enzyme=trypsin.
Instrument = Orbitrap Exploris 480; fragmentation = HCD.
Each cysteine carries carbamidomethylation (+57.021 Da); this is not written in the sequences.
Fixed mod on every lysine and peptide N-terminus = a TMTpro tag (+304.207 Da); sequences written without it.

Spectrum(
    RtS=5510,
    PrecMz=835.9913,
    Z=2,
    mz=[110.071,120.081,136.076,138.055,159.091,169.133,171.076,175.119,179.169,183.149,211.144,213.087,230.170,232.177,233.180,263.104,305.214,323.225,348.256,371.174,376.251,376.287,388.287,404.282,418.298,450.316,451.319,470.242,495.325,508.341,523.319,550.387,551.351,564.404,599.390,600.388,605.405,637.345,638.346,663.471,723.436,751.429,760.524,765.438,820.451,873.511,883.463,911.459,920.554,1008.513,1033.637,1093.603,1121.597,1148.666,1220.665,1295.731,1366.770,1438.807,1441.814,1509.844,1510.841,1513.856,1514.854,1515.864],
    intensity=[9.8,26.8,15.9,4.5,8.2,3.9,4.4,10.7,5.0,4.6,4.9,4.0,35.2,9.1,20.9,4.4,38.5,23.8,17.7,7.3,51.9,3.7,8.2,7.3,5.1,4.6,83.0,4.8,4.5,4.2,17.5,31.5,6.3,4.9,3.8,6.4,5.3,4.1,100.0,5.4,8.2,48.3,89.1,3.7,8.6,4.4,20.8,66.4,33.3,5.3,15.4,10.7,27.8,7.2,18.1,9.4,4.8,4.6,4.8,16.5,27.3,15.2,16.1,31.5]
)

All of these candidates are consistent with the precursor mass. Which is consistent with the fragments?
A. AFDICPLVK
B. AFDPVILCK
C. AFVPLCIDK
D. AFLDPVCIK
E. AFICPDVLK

AFDICPLVK, candidate A.

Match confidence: secure, 99%
Interpreted peaks: y1 at 451.319, y2 at 550.387, y3 at 663.471, y4 at 760.524, y5 at 920.554, y6 at 1033.637, y7 at 1148.666, y8 at 1295.731, b1 at 376.251, b2 at 523.319, b3 at 638.346, b4 at 751.429, b5 at 911.459, b6 at 1008.513, b7 at 1121.597, b8 at 1220.665, a1 at 348.256, a2 at 495.325, a4 at 723.436, a5 at 883.463, a7 at 1093.603, internal PL-CO at 183.149, internal PL at 211.144, internal FD at 263.104, internal ICP at 371.174, internal CPLV at 470.242, immonium F at 120.081, intact tag at 305.214